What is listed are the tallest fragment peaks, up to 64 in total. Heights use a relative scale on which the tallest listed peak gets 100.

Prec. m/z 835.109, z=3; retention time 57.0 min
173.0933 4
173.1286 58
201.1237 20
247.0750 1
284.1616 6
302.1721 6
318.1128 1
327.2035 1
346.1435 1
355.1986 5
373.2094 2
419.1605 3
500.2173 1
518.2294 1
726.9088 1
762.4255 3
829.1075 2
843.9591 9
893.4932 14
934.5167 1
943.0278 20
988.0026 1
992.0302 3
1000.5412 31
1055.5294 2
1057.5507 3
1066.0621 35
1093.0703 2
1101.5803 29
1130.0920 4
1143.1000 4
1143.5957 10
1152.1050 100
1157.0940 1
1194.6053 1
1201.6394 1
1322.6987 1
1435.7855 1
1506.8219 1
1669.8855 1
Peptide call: TVTAMDVVYALKRQGRTLYGFGG [near certain, 99%]
Modified residues: none
Chemical formula: C112H179N31O32S
Calculated mass: 2502.3053 Da
Share of listed intensity explained: 98%
Species: Drosophila melanogaster
Precursor neutral mass: 2502.305 Da
Ions assigned: 173.0933 [TA internal] | 173.1286 [a_2] | 201.1237 [b_2] | 247.0750 [MD internal] | 284.1616 [b_3-H2O] | 302.1721 [b_3] | 318.1128 [AMD internal] | 346.1435 [MDV internal] | 355.1986 [b_4-H2O] | 373.2094 [b_4] | 419.1605 [TAMD internal] | 500.2173 [y_5] | 726.9088 [y_13(2+)] | 762.4255 [y_14(2+)] | 829.1075 [precursor-H2O(3+)] | 843.9591 [y_15(2+)] | 893.4932 [y_16(2+)] | 934.5167 [y_17-NH3(2+)] | 943.0278 [y_17(2+)] | 992.0302 [y_18-NH3(2+)] | 1000.5412 [y_18(2+)] | 1055.5294 [y_10] | 1057.5507 [y_19-NH3(2+)] | 1066.0621 [y_19(2+)] | 1093.0703 [y_20-NH3(2+)] | 1101.5803 [y_20(2+)] | 1143.1000 [y_21-H2O(2+)] | 1143.5957 [y_21-NH3(2+)] | 1152.1050 [y_21(2+)] | 1194.6053 [y_11-NH3] | 1201.6394 [y_22(2+)] | 1322.6987 [y_12-NH3] | 1435.7855 [y_13-NH3] | 1506.8219 [y_14-NH3] | 1669.8855 [y_15-NH3]

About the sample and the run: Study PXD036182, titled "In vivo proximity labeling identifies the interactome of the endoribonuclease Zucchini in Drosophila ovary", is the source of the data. Sampled organism(s): Drosophila melanogaster. Recorded for this sample: material: ovary; genotype: transgenic Zucchini-TurboID; treatment: bait: Zucchini-TurboID; extract: streptavidin-enriched biotinylated peptides. Protein digestion was performed with trypsin. Instrument and fragmentation method: Orbitrap Eclipse, HCD.